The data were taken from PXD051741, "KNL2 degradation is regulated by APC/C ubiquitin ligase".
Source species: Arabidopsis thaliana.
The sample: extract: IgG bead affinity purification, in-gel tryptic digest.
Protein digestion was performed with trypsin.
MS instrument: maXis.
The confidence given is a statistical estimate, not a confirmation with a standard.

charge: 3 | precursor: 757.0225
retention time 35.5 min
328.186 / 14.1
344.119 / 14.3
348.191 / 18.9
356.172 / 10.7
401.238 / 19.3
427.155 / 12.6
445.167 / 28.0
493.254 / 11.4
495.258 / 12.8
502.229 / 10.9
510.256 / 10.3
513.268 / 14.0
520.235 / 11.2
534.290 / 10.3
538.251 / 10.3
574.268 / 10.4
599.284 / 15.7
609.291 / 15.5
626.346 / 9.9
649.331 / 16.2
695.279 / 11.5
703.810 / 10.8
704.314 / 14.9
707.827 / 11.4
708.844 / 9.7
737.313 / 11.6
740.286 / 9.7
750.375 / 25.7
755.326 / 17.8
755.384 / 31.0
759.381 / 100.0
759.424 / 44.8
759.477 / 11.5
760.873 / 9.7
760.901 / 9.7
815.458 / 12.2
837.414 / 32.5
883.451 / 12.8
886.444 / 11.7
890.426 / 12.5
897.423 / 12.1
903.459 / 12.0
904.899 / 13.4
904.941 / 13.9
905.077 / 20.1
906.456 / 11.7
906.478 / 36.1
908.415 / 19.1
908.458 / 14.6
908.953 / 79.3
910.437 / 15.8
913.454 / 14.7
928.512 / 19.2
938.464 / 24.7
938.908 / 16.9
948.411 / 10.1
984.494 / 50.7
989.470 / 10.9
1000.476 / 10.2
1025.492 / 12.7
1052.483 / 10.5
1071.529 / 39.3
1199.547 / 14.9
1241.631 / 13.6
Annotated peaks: y_5 at 649.331, y_6 at 750.375, y_7 at 837.414, y_8 at 938.464, y_9 at 1025.492, y_11 at 1199.547, b_3 at 344.119, b_4 at 445.167, b_4-H2O at 427.155, b_7-NH3 at 740.286
Suggested sequence: DNNTPSQSIISSSTSTM[+15.9949]QNLK, probability 0.90
PTMs: oxidation on M17; Chemical formula: C90H153N27O39S; Calculated mass: 2268.0540 Da; Mass error: -3.7 ppm; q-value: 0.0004; Precursor neutral mass: 2268.046 Da